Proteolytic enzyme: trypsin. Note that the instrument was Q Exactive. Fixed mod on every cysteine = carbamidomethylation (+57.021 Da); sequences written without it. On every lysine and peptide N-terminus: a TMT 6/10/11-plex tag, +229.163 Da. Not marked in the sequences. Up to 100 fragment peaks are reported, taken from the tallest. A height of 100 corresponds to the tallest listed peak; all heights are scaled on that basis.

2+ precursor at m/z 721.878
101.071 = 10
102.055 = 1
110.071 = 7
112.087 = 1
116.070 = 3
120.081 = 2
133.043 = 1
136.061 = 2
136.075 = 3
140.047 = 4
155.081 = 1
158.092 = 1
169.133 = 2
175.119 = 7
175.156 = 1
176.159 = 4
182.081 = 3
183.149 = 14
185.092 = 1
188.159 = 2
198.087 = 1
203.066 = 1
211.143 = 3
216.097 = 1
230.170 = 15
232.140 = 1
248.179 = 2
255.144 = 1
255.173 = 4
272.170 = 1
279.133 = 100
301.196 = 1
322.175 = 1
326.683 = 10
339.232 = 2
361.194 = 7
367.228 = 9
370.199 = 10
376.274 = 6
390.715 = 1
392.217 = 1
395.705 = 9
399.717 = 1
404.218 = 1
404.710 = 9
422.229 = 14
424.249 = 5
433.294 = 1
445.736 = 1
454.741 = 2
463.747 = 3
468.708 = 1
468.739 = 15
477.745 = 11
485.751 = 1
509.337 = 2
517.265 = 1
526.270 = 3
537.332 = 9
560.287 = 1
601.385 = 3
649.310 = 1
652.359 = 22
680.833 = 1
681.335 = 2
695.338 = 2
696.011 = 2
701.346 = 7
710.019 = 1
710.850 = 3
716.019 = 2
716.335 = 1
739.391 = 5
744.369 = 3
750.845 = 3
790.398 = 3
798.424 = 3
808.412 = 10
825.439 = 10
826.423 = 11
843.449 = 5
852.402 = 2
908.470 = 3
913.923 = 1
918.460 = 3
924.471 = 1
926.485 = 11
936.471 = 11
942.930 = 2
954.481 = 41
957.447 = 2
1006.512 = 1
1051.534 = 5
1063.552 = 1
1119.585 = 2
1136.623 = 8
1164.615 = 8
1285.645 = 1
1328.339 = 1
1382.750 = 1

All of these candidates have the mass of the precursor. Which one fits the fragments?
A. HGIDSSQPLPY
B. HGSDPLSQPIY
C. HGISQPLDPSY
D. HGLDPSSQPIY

Option A, HGIDSSQPLPY.

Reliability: almost certain, 99%
What each peak is: 279.133 y2, 954.481 b7, 652.359 b4, 230.170 whole tag, 468.739 b7-H2O(2+), 183.149 internal PL-CO, 477.745 b7(2+), 936.471 b7-H2O, 826.423 b6, 926.485 a7, 370.199 b5(2+), 101.071 immonium Q, 808.412 b6-H2O, 404.710 b6-H2O(2+), 367.228 b1, 537.332 b3, 1164.615 b9, 1136.623 a9, 110.071 immonium H, 361.194 b5-H2O(2+), 1051.534 b8, 424.249 b2, 739.391 b5, 182.081 y1, 526.270 b8(2+), 798.424 a6, 211.143 internal PL, 136.075 immonium Y, 509.337 a3, 339.232 a1, 517.265 b8-H2O(2+), 198.087 internal SQ-H2O, 203.066 internal DS, 216.097 internal SQ, 392.217 y3